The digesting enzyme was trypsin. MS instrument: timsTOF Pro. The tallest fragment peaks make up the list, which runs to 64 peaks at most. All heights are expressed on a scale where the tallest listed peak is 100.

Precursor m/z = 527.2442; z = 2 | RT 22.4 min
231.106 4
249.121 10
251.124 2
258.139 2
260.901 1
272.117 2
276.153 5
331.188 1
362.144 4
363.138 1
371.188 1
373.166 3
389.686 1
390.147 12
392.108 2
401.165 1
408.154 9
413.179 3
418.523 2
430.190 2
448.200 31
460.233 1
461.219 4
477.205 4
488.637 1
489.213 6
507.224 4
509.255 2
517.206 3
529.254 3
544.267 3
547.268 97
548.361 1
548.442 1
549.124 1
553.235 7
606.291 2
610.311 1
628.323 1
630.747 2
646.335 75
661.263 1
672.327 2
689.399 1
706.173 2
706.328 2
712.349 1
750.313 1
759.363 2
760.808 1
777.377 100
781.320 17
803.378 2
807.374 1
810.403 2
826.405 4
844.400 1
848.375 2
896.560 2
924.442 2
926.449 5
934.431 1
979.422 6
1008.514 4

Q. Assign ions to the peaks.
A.
mz,ion
276.15,y(2)
448.20,y(4)
547.27,y(5)
646.34,y(6)
777.38,y(7)
924.44,y(8)
408.15,b(3)
507.22,b(4)
606.29,b(5)
373.17,y(3)-H2O
430.19,y(4)-H2O
529.25,y(5)-H2O
628.32,y(6)-H2O
759.36,y(7)-H2O
390.15,b(3)-H2O
489.21,b(4)-H2O
249.12,a(2)
371.19,internal VVGD
401.17,internal VGDE

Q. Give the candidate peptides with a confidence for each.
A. EFMVVGDEK, 0.99

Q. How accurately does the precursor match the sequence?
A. m/z (calc) = 527.2497; error = -10.4 ppm.

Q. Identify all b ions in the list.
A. b3, b4 and b5.